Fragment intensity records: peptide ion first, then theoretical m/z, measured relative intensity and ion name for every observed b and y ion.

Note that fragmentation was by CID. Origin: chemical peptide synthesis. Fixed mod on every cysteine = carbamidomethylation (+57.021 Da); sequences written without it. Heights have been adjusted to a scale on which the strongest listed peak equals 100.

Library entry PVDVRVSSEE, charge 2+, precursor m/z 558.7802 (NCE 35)
[197.128,11.0] (b2)
[277.103,4.0] (y2)
[284.166,2.0] (b5 2+)
[312.155,14.0] (b3)
[364.135,6.0] (y3)
[377.216,3.0] (b7 2+)
[403.206,2.0] (y7 2+)
[411.224,6.0] (b4)
[420.732,1.0] (b8 2+)
[451.167,6.0] (y4)
[460.720,2.0] (y8 2+)
[485.254,47.0] (b9 2+)
[510.254,5.0] (y9 2+)
[550.235,20.0] (y5)
[567.325,9.0] (b5)
[666.393,16.0] (b6)
[706.337,17.0] (y6)
[753.425,23.0] (b7)
[805.405,24.0] (y7)
[840.457,11.0] (b8)
[920.432,100.0] (y8)
[969.500,20.0] (b9)
[1019.500,10.0] (y9)

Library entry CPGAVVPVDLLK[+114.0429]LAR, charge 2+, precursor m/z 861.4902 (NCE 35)
[315.112,4.0] (b3)
[359.240,2.0] (y3)
[386.149,7.0] (b4)
[485.218,16.0] (b5)
[569.851,3.0] (y9 2+)
[584.286,28.0] (b6)
[601.378,4.0] (y4)
[619.385,3.0] (y10 2+)
[681.339,1.0] (b7)
[704.438,2.0] (y12 2+)
[714.462,3.0] (y5)
[732.948,6.0] (y13 2+)
[780.407,2.0] (b8)
[781.475,2.0] (y14 2+)
[827.546,7.0] (y6)
[895.434,2.0] (b9)
[942.573,4.0] (y7)
[1008.518,1.0] (b10)
[1041.641,2.0] (y8)
[1121.602,3.0] (b11)
[1138.694,100.0] (y9)
[1237.763,30.0] (y10)
[1336.831,9.0] (y11)
[1363.740,1.0] (b12)
[1407.868,1.0] (y12)
[1464.890,1.0] (y13)
[1547.861,1.0] (b14)

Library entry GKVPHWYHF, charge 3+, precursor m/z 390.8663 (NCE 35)
[166.086,67.0] (y1)
[186.124,14.0] (b2)
[233.608,2.0] (y3 2+)
[260.156,35.0] (b5 2+)
[285.192,11.0] (b3)
[303.145,12.0] (y2)
[326.648,18.0] (y4 2+)
[353.195,7.0] (b6 2+)
[382.245,54.0] (b4)
[395.177,32.0] (y5 2+)
[434.727,3.0] (b7 2+)
[443.703,31.0] (y6 2+)
[466.208,14.0] (y3)
[493.238,100.0] (y7 2+)
[503.256,89.0] (b8 2+)
[519.304,8.0] (b5)
[557.285,8.0] (y8 2+)
[652.288,27.0] (y4)
[705.383,1.0] (b6)
[789.347,2.0] (y5)

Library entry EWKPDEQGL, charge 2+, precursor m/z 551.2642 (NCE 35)
[189.123,37.9] (y2)
[316.129,6.9] (b2)
[317.182,34.5] (y3)
[393.703,3.4] (y7 2+)
[444.224,10.3] (b3)
[446.225,6.9] (y4)
[457.206,6.9] (b7 2+)
[485.717,72.4] (b8 2+)
[486.743,17.2] (y8 2+)
[656.304,3.4] (b5)
[658.304,100.0] (y6)
[785.346,6.9] (b6)
[786.399,44.8] (y7)
[913.405,6.9] (b7)
[970.427,6.9] (b8)

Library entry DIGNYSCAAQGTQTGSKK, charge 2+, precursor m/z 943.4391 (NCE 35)
[362.240,2.0] (y3)
[400.183,4.0] (b4)
[419.261,8.0] (y4)
[503.270,2.0] (y10 2+)
[520.309,14.0] (y5)
[563.246,14.0] (b5)
[618.804,4.0] (y12 2+)
[648.367,8.0] (y6)
[650.278,4.0] (b6)
[662.320,10.0] (y13 2+)
[743.851,20.0] (y14 2+)
[749.415,11.0] (y7)
[800.873,9.0] (y15 2+)
[806.437,57.0] (y8)
[810.309,3.0] (b7)
[829.384,79.0] (y16 2+)
[870.386,3.0] (b17 2+)
[881.346,11.0] (b8)
[885.926,100.0] (y17 2+)
[934.495,73.0] (y9)
[952.383,5.0] (b9)
[1005.532,43.0] (y10)
[1076.569,29.0] (y11)
[1080.442,11.0] (b10)
[1137.463,3.0] (b11)
[1236.600,35.0] (y12)
[1238.511,4.0] (b12)
[1323.632,54.0] (y13)
[1366.569,3.0] (b13)
[1467.617,3.0] (b14)
[1486.695,10.0] (y14)
[1657.760,2.0] (y16)
[1739.765,1.0] (b17)

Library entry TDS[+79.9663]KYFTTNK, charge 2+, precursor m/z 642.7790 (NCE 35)
[217.082,7.0] (b2)
[261.156,11.0] (y2)
[362.203,28.0] (y3)
[384.080,6.0] (b3)
[387.195,2.0] (y6 2+)
[411.657,2.0] (b6 2+)
[451.243,23.0] (y7 2+)
[463.251,62.0] (y4)
[512.175,16.0] (b4)
[512.705,6.0] (b8 2+)
[534.742,100.0] (y8 2+)
[569.726,7.0] (b9 2+)
[592.255,12.0] (y9 2+)
[610.320,92.0] (y5)
[675.239,28.0] (b5)
[773.383,81.0] (y6)
[822.307,18.0] (b6)
[901.478,36.0] (y7)
[923.355,12.0] (b7)
[1024.402,7.0] (b8)
[1068.476,3.0] (y8)
[1138.445,11.0] (b9)

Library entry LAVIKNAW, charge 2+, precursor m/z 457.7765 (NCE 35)
[185.128,44.2] (b2)
[205.097,15.8] (y1)
[276.134,2.1] (y2)
[284.197,23.2] (b3)
[320.213,1.1] (b6 2+)
[355.732,2.1] (b7 2+)
[365.716,24.2] (y6 2+)
[390.177,2.1] (y3)
[397.281,10.5] (b4)
[401.235,4.2] (y7 2+)
[518.272,23.2] (y4)
[631.356,52.6] (y5)
[639.419,2.1] (b6)
[710.456,23.2] (b7)
[730.425,100.0] (y6)
[801.462,8.4] (y7)

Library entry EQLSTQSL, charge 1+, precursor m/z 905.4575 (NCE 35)
[258.108,1.5] (b2)
[347.193,10.8] (y3)
[371.193,9.2] (b3)
[448.240,15.4] (y4)
[458.225,10.8] (b4)
[535.272,30.8] (y5)
[559.272,16.9] (b5)
[648.356,55.4] (y6)
[687.331,100.0] (b6)
[774.363,78.5] (b7)
[776.415,4.6] (y7)

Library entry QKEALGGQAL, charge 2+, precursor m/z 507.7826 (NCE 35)
[203.139,8.3] (y2)
[257.161,3.3] (b2)
[314.177,20.0] (b6 2+)
[331.198,3.3] (y3)
[342.687,3.3] (b7 2+)
[386.203,26.7] (b3)
[388.219,10.0] (y4)
[406.717,8.3] (b8 2+)
[442.235,100.0] (b9 2+)
[443.753,10.0] (y9 2+)
[445.241,35.0] (y5)
[457.241,10.0] (b4)
[558.325,18.3] (y6)
[570.325,13.3] (b5)
[627.346,6.7] (b6)
[629.362,6.7] (y7)
[684.367,6.7] (b7)
[758.404,15.0] (y8)
[812.426,10.0] (b8)
[883.463,8.3] (b9)
[886.499,26.7] (y9)

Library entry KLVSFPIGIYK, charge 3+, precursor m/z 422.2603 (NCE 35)
[147.113,3.0] (y1)
[214.647,1.0] (b4 2+)
[240.644,3.0] (y4 2+)
[288.181,2.0] (b5 2+)
[297.186,2.0] (y5 2+)
[310.176,9.0] (y2)
[336.708,42.0] (b6 2+)
[341.255,2.0] (b3)
[345.713,100.0] (y6 2+)
[393.250,27.0] (b7 2+)
[428.287,9.0] (b4)
[480.282,55.0] (y4)
[568.839,2.0] (y10 2+)
[575.355,53.0] (b5)
[593.366,12.0] (y5)
[672.408,6.0] (b6)
[690.419,22.0] (y6)
[785.492,1.0] (b7)

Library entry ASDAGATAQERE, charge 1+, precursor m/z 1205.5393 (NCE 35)
[632.300,2.0] (y5)
[932.443,100.0] (y9)
[1047.470,4.0] (y10)
[1058.486,6.0] (b11)

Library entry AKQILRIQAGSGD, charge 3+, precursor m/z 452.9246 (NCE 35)
[134.045,6.5] (y1)
[191.066,7.6] (y2)
[278.098,2.2] (y3)
[335.120,1.1] (y4)
[355.737,3.3] (b6 2+)
[406.157,2.2] (y5)
[412.279,2.2] (b7 2+)
[441.282,77.2] (b4)
[476.309,9.8] (b8 2+)
[511.827,6.5] (b9 2+)
[540.338,8.7] (b10 2+)
[583.854,40.2] (b11 2+)
[612.365,100.0] (b12 2+)